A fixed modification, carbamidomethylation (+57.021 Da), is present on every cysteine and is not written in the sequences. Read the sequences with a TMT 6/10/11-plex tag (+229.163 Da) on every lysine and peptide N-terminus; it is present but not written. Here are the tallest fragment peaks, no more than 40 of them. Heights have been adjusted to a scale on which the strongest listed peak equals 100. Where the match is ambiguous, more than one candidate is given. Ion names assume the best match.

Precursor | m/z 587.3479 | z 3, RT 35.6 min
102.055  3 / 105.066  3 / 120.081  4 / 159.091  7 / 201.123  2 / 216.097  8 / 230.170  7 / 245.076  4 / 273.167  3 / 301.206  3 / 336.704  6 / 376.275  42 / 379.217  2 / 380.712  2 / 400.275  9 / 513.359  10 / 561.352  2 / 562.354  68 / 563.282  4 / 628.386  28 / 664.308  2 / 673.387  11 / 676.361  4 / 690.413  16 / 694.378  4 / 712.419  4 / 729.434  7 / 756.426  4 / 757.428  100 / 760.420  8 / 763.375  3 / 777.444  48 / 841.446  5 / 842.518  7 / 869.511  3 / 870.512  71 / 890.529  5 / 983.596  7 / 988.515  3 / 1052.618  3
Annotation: y1 at 376.275 | y2 at 562.354 | y3 at 690.413 | y4 at 777.444 | y5 at 890.529 | b1 at 301.206 | b2 at 400.275 | b3 at 513.359 | b4 at 628.386 | b5 at 757.428 | b6 at 870.512 | b7 at 983.596 | y2-NH3++ at 273.167 | y3-NH3 at 673.387 | y4-NH3 at 760.420 | y4-NH3++ at 380.712 | b8-H2O at 1052.618 | a5 at 729.434 | a6 at 842.518 | internal IS at 201.123 | internal SQ at 216.097 | internal DE at 245.076 | imm(E) at 102.055 | imm(W) at 159.091 | whole tag at 230.170
Call: AVIDELISQWK
Match confidence: 0.99
Mods: only the fixed ones
Calculated mass: 1759.0286 Da
Precursor mass error: -3.8 ppm
Bond coverage: 10 of 10
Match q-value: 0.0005

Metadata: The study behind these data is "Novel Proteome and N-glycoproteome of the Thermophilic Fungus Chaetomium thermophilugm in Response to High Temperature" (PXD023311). Species sampled: Thermochaetoides thermophila. Experimental condition: strain: CGMCC 3.17990; material: mycelium; medium: CCM medium; time: 3 days growth; temperature: 30, 50 and 55 °C mixed in one TMT set; fraction: 16. Peptides were generated by digestion with trypsin. The measurements used Q Exactive Plus as the mass spectrometer and HCD for fragmentation.